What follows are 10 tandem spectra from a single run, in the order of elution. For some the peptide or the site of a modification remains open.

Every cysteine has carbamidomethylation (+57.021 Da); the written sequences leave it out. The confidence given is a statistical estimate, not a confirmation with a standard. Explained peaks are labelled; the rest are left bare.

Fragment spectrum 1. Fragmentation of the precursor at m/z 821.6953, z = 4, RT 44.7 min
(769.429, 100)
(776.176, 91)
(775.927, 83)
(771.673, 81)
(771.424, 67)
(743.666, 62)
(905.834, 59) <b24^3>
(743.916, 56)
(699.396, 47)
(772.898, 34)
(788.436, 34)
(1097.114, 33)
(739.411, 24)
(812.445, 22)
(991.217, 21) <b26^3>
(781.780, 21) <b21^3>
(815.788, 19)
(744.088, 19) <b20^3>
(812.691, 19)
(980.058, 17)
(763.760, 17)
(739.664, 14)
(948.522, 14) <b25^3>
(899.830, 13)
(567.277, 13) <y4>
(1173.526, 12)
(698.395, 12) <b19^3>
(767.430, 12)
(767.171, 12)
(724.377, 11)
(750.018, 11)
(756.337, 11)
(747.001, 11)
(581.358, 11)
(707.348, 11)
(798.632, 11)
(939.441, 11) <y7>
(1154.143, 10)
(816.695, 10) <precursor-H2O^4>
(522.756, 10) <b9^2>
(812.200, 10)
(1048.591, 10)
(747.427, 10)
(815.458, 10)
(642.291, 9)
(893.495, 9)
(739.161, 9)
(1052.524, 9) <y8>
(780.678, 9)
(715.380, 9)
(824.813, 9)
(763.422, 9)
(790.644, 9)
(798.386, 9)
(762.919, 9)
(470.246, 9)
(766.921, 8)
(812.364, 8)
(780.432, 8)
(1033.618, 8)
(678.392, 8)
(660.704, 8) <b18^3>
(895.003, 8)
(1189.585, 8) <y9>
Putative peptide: SIRRDTEGEPLGRGTKIILHLKEDQKEY selected as M+2
Confidence: strong, 90%
Modifications: none; Theoretical neutral mass: 3280.7528 Da; Measured neutral mass: 3282.752 Da (M+2 peak)

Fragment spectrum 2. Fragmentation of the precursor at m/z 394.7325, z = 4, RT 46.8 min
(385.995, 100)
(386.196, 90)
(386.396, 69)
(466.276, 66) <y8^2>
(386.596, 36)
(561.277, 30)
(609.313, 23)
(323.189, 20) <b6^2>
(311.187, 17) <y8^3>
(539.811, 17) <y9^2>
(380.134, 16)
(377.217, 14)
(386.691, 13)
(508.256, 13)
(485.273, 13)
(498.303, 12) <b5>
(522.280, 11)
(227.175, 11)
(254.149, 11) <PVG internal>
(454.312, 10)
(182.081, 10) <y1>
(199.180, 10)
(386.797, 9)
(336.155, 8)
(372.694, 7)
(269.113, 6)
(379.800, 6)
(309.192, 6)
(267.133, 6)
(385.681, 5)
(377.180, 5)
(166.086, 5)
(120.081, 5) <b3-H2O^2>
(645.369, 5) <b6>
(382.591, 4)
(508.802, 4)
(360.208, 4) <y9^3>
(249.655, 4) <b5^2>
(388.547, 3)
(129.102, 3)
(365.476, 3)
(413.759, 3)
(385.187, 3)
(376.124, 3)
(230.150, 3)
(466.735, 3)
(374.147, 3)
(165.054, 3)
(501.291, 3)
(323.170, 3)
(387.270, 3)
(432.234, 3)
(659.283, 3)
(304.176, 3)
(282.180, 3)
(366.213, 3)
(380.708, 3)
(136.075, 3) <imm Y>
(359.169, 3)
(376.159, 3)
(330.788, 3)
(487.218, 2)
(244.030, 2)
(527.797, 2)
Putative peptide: KAGLQFPVGRIARY
Confidence: weak, 60%
Measured neutral mass: 1574.901 Da

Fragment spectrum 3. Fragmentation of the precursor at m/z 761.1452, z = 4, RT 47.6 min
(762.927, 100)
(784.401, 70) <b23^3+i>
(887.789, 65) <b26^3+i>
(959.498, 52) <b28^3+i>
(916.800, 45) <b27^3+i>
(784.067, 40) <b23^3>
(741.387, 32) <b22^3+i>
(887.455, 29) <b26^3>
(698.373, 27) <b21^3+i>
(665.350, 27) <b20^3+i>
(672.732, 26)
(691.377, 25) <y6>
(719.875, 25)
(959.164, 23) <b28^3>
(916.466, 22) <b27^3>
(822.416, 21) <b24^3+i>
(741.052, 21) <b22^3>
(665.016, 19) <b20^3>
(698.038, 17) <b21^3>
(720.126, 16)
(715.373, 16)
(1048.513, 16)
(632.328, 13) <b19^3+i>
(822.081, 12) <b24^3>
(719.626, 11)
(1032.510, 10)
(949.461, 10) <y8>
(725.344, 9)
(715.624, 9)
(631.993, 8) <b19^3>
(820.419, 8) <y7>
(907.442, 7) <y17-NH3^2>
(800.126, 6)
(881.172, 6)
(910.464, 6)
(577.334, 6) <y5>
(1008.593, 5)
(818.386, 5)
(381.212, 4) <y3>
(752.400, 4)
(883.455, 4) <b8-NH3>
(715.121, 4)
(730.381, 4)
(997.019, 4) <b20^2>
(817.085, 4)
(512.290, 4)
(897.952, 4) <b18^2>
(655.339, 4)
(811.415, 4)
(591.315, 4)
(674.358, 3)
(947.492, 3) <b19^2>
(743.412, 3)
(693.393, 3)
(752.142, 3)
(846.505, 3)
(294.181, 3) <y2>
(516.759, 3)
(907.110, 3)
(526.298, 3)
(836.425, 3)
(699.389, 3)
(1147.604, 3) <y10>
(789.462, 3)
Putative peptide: KARTKGEEPAAAAPAESEVVVEENPVSKF selected as M+1
Confidence: strong, 90%
Modifications: none; Theoretical neutral mass: 3039.5513 Da; Measured neutral mass: 3040.552 Da (M+1 peak)

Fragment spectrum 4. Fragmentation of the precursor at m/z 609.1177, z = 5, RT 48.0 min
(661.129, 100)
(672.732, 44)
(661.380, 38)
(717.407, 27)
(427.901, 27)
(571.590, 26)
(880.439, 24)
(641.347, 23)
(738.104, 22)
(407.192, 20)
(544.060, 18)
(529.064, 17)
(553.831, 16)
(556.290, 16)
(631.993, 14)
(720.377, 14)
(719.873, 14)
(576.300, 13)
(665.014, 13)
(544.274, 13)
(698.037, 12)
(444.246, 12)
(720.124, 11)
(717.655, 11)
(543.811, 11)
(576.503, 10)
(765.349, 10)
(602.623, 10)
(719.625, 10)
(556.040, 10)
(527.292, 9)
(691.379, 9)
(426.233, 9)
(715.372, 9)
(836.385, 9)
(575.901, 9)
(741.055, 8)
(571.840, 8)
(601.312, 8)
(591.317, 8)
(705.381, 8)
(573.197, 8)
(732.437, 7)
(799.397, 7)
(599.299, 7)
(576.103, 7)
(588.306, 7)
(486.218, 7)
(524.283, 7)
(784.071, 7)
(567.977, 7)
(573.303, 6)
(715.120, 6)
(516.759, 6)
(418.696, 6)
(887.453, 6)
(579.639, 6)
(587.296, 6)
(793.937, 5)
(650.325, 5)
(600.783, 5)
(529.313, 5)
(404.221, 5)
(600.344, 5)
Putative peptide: no peptide assigned
Measured neutral mass: 3040.552 Da

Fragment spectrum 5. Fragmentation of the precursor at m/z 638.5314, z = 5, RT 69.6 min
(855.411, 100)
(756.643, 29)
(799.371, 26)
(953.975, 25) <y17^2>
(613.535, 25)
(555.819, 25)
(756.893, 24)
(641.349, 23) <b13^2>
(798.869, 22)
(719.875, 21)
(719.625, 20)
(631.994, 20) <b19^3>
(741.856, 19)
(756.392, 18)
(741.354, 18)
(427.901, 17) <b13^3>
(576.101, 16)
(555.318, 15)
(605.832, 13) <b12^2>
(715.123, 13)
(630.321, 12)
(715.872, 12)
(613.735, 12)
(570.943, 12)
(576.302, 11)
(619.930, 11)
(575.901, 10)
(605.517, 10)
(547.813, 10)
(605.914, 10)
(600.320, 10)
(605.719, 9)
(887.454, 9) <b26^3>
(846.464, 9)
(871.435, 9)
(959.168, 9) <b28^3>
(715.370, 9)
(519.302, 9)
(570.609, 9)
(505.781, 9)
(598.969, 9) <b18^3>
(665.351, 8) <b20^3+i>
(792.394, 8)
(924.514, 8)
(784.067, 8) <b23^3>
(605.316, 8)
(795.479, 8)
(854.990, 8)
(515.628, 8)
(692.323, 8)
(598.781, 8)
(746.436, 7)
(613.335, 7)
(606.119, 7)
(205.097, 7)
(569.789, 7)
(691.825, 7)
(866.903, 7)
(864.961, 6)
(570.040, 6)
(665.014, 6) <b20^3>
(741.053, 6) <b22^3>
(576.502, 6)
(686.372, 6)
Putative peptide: KARTKGEEPAAAAPAESEVVVEENPVSKFF selected as M+1
Confidence: very weak, 30%
Measured neutral mass: 3187.621 Da (M+1 peak)

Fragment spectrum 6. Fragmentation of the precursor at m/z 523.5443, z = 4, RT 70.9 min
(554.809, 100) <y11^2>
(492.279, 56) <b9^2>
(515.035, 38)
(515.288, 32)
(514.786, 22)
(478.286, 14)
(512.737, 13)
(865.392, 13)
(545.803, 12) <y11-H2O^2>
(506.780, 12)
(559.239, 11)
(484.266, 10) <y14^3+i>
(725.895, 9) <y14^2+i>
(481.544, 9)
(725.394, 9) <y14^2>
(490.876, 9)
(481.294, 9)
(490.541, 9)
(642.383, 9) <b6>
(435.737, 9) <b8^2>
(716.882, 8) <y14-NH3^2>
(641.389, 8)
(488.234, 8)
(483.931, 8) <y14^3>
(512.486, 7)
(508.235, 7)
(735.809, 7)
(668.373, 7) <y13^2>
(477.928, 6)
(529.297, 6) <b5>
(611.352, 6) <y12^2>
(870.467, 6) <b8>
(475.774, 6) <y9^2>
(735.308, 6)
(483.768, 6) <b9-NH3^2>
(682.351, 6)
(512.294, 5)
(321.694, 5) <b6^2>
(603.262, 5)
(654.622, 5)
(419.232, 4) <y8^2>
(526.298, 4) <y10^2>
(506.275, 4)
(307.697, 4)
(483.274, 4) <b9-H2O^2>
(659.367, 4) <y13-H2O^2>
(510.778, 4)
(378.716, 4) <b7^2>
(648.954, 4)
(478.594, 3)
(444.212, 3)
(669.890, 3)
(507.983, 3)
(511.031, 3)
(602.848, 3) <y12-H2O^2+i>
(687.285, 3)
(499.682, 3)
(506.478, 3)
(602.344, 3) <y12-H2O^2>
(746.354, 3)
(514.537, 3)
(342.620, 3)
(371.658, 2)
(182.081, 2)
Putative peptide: TKADLINNLGTIARSGTKAF
Confidence: strong, 90%
Modifications: none; Theoretical neutral mass: 2090.1484 Da; Measured neutral mass: 2090.148 Da; Cleavage: one end was not made by the enzyme

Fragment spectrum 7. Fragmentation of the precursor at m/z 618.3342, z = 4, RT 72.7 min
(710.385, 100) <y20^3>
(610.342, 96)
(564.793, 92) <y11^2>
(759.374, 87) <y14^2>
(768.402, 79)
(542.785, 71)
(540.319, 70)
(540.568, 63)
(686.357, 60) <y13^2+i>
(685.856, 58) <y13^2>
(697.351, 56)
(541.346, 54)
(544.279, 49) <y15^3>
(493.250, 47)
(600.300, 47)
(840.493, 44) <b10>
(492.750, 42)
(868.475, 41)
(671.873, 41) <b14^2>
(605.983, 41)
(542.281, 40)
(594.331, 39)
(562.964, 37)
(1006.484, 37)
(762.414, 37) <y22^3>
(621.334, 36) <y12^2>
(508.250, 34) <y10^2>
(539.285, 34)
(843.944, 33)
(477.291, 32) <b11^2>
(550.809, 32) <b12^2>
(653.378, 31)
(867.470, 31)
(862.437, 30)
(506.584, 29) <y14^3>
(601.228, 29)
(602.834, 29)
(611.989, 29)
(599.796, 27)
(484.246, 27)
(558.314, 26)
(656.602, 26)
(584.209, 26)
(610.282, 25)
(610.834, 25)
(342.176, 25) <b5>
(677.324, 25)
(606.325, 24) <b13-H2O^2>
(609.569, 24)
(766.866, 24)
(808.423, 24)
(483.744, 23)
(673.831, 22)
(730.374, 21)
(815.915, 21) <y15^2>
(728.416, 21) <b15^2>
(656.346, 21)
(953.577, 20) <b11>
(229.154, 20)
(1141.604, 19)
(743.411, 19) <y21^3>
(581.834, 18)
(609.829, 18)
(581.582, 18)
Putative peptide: GGAGVGKTVLIM[Oxidation]ELINN[Deamidated]VAKAHGGF
Confidence: weak, 45%
Other candidates: GGAGVGKTVLIM[Oxidation]ELIN[Deamidated]NVAKAHGGF - weak, 40%
The fragments leave the site open.
Measured neutral mass: 2469.308 Da

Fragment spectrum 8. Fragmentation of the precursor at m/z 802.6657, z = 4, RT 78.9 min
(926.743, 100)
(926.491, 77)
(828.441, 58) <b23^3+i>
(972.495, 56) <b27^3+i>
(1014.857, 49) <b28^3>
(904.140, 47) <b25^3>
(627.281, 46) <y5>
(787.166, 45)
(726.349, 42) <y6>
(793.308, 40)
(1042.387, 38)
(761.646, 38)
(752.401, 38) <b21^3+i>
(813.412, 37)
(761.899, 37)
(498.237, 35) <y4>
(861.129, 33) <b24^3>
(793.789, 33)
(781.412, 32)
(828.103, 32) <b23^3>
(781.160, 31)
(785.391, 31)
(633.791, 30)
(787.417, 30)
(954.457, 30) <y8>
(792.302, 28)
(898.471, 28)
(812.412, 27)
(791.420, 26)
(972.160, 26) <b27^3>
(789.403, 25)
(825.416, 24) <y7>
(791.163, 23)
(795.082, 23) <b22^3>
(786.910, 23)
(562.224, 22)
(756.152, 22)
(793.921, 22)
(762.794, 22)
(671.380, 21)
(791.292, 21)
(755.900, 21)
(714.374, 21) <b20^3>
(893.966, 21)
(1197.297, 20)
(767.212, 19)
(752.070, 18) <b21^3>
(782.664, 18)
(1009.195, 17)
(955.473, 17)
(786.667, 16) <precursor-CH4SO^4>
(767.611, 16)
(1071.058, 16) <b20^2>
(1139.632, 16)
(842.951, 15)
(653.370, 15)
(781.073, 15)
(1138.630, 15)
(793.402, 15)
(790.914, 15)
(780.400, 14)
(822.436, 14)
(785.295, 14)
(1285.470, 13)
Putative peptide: EKVGKEGVITVNDGKTLENELEVVEGM[Oxidation]KF
Confidence: strong, 90%
Modifications: oxidation on M27; Theoretical neutral mass: 3206.6381 Da; Measured neutral mass: 3206.634 Da; Cleavage: one end was not made by the enzyme

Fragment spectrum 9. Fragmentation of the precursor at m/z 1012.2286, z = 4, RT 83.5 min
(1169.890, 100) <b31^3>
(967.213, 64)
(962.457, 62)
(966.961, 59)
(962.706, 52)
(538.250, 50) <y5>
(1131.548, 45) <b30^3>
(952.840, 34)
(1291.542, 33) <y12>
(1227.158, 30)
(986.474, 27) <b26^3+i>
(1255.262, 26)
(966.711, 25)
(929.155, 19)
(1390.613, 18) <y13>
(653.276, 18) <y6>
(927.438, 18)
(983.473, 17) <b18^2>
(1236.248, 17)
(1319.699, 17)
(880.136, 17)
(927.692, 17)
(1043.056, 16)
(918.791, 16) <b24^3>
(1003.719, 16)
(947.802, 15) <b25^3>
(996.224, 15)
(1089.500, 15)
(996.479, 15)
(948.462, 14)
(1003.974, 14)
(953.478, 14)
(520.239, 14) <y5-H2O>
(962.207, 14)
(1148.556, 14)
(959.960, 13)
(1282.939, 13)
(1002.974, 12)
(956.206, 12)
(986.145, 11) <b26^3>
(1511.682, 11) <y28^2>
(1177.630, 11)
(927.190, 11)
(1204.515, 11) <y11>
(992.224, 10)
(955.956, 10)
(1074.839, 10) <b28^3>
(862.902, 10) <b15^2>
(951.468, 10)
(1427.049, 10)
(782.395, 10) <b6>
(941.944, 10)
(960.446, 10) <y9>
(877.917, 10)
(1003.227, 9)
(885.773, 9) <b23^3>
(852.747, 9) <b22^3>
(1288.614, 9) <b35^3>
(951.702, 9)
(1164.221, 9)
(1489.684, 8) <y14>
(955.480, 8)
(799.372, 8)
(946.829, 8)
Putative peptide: M[Oxidation]REIVHIQGGQCGNQIGAKFWEVVSDEHGIDPTGTY selected as M+1
Confidence: strong, 90%
Modifications: oxidation on M1; Theoretical neutral mass: 4043.8894 Da; Measured neutral mass: 4044.885 Da (M+1 peak)

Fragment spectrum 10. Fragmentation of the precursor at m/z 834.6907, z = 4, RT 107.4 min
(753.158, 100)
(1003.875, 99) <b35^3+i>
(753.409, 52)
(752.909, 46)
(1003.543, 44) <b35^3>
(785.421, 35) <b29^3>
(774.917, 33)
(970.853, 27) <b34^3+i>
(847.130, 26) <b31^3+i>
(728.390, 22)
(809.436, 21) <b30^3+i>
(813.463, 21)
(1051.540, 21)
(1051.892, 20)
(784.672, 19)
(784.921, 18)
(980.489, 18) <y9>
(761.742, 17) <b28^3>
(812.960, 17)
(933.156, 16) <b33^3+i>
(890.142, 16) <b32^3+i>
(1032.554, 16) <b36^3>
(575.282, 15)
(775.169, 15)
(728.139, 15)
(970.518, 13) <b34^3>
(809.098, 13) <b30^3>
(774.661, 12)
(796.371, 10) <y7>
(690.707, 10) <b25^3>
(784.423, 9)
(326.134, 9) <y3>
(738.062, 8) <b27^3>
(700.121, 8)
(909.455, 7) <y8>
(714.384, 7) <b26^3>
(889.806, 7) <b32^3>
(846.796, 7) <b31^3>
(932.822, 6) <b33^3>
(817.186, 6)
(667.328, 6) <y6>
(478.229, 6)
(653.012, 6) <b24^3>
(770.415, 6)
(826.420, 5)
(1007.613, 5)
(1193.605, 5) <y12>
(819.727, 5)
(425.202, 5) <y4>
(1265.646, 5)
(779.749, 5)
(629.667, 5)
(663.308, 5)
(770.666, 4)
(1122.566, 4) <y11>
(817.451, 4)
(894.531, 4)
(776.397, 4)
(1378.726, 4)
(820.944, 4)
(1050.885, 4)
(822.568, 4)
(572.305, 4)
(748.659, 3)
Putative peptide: SASGSAGSKAAAAKGAAAAARTAALAAAAALEELVSGY selected as M+2
Confidence: strong, 90%
Modifications: none; Theoretical neutral mass: 3332.7324 Da; Measured neutral mass: 3334.734 Da (M+2 peak)

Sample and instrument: Sample species: Chlamydomonas reinhardtii. Native lysate fractionated on BioSep SEC-s-4000; fractions crosslinked with 0.5 mM DSSO for 1 h, ultrafiltered, reduced/alkylated, digested with trypsin or chymotrypsin, C18 desalted; Orbitrap Fusion Lumos, 135 min data-dependent MS2 (CID) and MS3 (HCD) crosslink method. Conditions of this sample: run type: fraction series; strain: UTEX 90; material: whole-cell native extract; treatment: DSSO crosslinking (0.5 mM, 1 hour); extract: size exclusion chromatography fraction of native extract; fraction: SEC fraction 19. Digestion of the proteins employed chymotrypsin. These are CID spectra acquired on Orbitrap Fusion Lumos.